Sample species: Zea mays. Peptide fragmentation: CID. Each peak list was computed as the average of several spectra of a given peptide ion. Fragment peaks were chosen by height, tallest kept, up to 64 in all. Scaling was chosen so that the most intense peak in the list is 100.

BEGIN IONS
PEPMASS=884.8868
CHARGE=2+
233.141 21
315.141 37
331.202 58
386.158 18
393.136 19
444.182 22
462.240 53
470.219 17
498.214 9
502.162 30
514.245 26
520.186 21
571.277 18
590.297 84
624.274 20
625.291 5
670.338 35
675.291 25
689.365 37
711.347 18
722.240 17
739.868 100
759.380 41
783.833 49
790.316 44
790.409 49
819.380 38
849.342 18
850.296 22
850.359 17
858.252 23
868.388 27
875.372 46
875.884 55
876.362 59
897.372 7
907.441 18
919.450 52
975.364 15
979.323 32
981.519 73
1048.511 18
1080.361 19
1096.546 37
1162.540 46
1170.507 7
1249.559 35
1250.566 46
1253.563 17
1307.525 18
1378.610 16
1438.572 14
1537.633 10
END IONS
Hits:
#1 AMGMESDQETVQMVGR - almost certain
Modified residues: none; Molecular formula: C69H117N21O27S3; Backbone bonds with an ion: 13 of 15
Identified fragments: 590.297 -> y5, 876.362 -> precursor-NH3++, 331.202 -> y3, 875.884 -> precursor-H2O++, 462.240 -> y4, 919.450 -> y8, 783.833 -> y14++, 790.409 -> y7, 1250.566 -> y11 isotope, 1162.540 -> y10, 689.365 -> y6, 1249.559 -> y11, 979.323 -> b9, 502.162 -> b5-H2O, 850.296 -> b8, 520.186 -> b5, 1080.361 -> b10, 1307.525 -> b12, 849.342 -> y15++, 722.240 -> b7, 1378.610 -> y12, 1438.572 -> b13, 1537.633 -> b14, 625.291 -> y11++